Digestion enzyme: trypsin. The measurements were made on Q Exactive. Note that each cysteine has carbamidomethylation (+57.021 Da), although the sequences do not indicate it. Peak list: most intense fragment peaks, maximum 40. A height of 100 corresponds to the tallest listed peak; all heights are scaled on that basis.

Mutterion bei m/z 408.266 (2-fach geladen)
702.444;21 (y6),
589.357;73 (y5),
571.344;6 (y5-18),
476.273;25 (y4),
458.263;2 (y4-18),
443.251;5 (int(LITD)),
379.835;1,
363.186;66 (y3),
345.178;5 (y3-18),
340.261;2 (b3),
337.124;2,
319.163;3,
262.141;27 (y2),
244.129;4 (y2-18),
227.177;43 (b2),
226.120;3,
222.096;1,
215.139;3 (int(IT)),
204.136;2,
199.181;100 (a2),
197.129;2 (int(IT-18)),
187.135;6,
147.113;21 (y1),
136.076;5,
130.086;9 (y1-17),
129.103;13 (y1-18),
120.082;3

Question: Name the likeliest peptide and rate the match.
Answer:
- IILITDK [0.99]

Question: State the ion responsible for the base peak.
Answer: It is a2 at m/z 199.181: the first 2 residues (II), charge 1+, minus CO.